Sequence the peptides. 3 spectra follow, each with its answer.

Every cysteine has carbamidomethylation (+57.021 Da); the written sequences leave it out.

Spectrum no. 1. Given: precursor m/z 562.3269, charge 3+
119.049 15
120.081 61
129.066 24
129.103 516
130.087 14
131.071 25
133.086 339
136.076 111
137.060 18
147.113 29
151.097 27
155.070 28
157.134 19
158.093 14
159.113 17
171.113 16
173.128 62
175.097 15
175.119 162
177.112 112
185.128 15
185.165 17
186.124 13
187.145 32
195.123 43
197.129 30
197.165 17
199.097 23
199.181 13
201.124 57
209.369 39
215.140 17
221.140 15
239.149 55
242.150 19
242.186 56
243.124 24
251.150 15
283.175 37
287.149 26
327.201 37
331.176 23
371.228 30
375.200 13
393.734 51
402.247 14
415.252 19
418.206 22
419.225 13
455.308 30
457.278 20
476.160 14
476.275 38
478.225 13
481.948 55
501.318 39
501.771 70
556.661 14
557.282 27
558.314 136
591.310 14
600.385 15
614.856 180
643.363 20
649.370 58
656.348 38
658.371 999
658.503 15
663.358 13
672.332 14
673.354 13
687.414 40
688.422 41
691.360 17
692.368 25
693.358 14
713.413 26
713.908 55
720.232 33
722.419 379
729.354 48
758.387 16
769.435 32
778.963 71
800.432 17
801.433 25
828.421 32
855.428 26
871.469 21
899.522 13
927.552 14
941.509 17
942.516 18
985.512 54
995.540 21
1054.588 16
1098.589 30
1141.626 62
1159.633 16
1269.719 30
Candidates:
* GALKSILSELVRQDR: 99%
Modified residues: none
Share of listed intensity explained: 52%
Cleavages seen: 9 of 14
Precursor neutral mass: 1683.959 Da
Fragment annotation: 129.07 (b2), 157.13 (int. AL-28), 158.09 (y1-17), 173.13 (int. SI-28), 175.12 (y1), 177.11 (b4-17(2+)), 185.13 (int. AL), 201.12 (int. SI), 242.15 (b3), 242.19 (int. LK), 393.73 (y6(2+)), 418.21 (y3), 457.28 (b5), 481.95 (y12(3+)), 501.77 (y8(2+)), 557.28 (y4-17), 558.31 (y9(2+)), 614.86 (y10(2+)), 649.37 (y11-18(2+)), 656.35 (y5-17), 658.37 (y11(2+)), 713.41 (y12-18(2+)), 713.91 (y12-17(2+)), 722.42 (y12(2+)), 769.44 (y6-17), 778.96 (y13(2+)), 899.52 (b9), 985.51 (y8-17), 1098.59 (y9-17)

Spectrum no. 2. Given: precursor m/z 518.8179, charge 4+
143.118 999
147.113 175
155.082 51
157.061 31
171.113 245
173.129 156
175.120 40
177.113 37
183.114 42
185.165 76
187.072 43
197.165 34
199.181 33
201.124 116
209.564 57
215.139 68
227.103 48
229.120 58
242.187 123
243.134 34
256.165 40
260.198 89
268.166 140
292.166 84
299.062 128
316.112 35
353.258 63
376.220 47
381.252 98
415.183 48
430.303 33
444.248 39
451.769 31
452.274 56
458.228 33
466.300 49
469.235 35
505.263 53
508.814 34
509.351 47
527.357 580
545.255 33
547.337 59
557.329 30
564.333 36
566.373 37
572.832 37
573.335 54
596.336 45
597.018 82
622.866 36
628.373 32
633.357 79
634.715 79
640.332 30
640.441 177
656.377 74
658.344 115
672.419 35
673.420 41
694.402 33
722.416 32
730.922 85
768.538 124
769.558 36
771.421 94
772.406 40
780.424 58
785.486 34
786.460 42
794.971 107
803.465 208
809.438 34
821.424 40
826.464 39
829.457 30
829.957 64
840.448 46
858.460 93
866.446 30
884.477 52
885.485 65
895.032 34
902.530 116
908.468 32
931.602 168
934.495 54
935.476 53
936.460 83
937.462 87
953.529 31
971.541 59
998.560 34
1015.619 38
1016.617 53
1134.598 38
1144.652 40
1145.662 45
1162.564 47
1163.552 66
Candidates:
* AVISLKDVDSIYKIPGLLK: 99%
Modified residues: none
Share of listed intensity explained: 51%
Cleavages seen: 11 of 18
Precursor neutral mass: 2071.242 Da
Fragment annotation: 143.12 (a2), 147.11 (y1), 155.08 (int. PG), 171.11 (b2), 173.13 (int. IS-28), 183.11 (int. IS-18), 201.12 (int. IS), 242.19 (y2-18), 260.20 (y2), 268.17 (int. IPG), 292.17 (int. YK), 381.25 (int. IPGL), 430.30 (y4), 444.25 (int. SLKD), 458.23 (int. KDVD), 466.30 (y8(2+)), 527.36 (y5), 597.02 (y16(3+)), 634.72 (y17(3+)), 640.44 (y6), 722.42 (y13-17(2+)), 730.92 (y13(2+)), 768.54 (y7), 786.46 (y14-17(2+)), 794.97 (y14(2+)), 895.03 (y16(2+)), 931.60 (y8)

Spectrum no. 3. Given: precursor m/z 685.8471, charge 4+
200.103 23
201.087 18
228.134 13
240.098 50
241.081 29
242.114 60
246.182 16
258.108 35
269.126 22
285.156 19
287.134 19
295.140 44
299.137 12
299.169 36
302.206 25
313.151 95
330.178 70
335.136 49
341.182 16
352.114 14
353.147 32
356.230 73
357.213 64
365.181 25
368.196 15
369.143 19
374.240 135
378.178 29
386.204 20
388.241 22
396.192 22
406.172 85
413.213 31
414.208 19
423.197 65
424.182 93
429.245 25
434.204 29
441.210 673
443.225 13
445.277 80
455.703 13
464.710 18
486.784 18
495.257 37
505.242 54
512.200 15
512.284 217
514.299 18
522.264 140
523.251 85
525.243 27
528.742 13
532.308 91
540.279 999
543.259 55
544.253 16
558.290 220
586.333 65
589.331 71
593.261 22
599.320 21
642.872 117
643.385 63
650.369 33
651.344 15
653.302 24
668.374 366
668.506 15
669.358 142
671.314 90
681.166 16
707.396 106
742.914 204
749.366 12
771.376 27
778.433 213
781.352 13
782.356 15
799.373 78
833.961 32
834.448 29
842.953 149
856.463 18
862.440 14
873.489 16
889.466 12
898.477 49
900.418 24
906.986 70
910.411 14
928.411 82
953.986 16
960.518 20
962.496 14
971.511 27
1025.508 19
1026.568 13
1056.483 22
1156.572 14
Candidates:
* ERQEQQEQEAAELQAVTAIAEGRR: 99%
Modified residues: none
Share of listed intensity explained: 28%
Cleavages seen: 14 of 23
Precursor neutral mass: 2739.359 Da
Fragment annotation: 240.10 (int. AEG-18), 258.11 (int. AEG), 269.13 (b2-17), 357.21 (int. TAIA), 388.24 (y3), 414.21 (b3), 455.70 (b7-18(2+)), 464.71 (b7(2+)), 486.78 (y9(2+)), 525.24 (b4-18), 528.74 (b8(2+)), 543.26 (b4), 586.33 (y11(2+)), 593.26 (b9(2+)), 642.87 (y12(2+)), 653.30 (b5-18), 671.31 (b5), 707.40 (y13(2+)), 742.91 (y14(2+)), 771.38 (a6), 778.43 (y15(2+)), 781.35 (b6-18), 782.36 (b6-17), 799.37 (b6), 833.96 (y16-18(2+)), 834.45 (y16-17(2+)), 842.95 (y16(2+)), 856.46 (y8-17), 873.49 (y8), 898.48 (y17-17(2+)), 900.42 (a7), 906.99 (y17(2+)), 910.41 (b7-18), 928.41 (b7), 962.50 (y18-18(2+)), 971.51 (y18(2+)), 1026.57 (y10-17), 1056.48 (b8)

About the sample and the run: enzyme=trypsin. Instrument and fragmentation method: Q Exactive HF, HCD.